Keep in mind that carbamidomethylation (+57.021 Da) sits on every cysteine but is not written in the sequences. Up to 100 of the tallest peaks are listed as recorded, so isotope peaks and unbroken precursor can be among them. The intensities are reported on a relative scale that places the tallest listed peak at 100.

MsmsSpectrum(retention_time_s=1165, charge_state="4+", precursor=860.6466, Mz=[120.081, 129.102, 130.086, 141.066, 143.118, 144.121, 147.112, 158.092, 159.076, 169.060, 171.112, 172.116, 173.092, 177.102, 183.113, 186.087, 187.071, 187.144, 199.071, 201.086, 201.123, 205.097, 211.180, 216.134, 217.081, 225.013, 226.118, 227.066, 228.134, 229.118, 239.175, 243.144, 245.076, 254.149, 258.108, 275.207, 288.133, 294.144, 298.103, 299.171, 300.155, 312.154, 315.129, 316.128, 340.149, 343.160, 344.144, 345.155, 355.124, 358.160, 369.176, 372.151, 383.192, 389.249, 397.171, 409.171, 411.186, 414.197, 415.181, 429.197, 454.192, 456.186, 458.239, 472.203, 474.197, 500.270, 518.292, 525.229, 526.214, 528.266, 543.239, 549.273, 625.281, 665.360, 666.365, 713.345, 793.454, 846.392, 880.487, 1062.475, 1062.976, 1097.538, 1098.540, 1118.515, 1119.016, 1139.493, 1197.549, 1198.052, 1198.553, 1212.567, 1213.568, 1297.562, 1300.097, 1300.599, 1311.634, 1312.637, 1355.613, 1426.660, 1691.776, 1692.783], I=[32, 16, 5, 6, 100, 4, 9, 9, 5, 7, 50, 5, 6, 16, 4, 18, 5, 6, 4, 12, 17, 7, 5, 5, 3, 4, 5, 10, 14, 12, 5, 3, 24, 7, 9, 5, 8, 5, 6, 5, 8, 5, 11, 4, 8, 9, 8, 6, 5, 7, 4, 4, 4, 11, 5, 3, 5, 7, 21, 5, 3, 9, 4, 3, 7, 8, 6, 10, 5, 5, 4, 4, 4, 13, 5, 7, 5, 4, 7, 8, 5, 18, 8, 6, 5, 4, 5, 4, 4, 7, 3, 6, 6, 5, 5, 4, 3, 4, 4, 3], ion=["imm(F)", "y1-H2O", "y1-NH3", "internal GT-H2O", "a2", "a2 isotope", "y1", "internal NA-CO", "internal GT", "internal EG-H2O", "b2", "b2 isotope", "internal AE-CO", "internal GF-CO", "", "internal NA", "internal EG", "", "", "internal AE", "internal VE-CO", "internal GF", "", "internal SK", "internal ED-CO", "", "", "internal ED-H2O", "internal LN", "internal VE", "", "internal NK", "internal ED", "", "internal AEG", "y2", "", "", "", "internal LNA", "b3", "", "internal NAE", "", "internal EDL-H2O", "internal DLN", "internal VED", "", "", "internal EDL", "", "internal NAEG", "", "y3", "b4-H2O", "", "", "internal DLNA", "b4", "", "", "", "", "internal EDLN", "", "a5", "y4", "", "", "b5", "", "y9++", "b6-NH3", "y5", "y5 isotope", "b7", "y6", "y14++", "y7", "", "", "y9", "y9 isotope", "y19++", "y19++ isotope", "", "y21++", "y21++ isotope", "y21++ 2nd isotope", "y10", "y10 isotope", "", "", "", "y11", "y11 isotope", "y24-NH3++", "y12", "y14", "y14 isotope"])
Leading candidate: AVEDLNAEGFGTLTSQDHQDVDGCSKFENKK [99%]
PTMs: only the fixed ones
Precursor error: -1.8 ppm
Explained intensity: 79%
Backbone bonds with an ion: 19 of 30
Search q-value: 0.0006
Protein: Nitrite oxidoreductase subunit C (nrxC, Q1PZD4)
Residues: 232-262
Species: Kuenenia stuttgartiensis

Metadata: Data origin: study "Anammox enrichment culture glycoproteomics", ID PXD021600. Organisms in this study: Candidatus Kuenenia stuttgartensis and Candidatus Brocadia sapporoensis. Sample conditions: material: enrichment culture biomass. Protease: trypsin. Mass spectrometer: Q Exactive. Fragmentation method: HCD.